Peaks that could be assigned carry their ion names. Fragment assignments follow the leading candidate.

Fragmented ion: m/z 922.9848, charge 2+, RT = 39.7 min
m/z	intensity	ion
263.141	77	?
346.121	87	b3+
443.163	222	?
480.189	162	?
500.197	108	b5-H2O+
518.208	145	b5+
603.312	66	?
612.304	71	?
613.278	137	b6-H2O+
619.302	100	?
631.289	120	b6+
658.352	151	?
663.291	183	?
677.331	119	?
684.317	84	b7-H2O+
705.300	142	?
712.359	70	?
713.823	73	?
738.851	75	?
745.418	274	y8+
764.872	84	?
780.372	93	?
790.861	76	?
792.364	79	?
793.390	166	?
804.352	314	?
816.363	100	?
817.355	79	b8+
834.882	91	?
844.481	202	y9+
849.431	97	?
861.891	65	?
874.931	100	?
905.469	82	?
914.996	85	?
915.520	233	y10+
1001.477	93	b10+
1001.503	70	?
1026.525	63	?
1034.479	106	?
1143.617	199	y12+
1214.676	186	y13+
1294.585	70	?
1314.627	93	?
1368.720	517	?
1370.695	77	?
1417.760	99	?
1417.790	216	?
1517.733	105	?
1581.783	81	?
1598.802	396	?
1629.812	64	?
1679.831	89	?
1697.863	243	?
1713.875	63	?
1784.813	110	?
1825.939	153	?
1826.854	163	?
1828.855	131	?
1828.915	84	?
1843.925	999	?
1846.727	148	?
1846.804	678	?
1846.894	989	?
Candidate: TEDATIADLAVGTAAGQIK
Match confidence: 90%
Precursor mass error: +1.3 ppm
Bonds covered: 8 of 18
Source protein: Enolase (eno, P0A6Q1)
Location: 375-393
Cleavage: one end was not made by the enzyme
Residues whose order the peaks leave open: T1-D3, A4-T5, G12-K19

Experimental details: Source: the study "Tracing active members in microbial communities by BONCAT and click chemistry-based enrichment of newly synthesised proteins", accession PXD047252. The study covers Saccharomyces cerevisiae and Escherichia coli str. K-12 substr. W3110. Sample conditions: extract: newly synthesised protein eluate (amino acid-blocked streptavidin beads). Protease: trypsin. Acquired on Bruker Daltonics timsTOF series.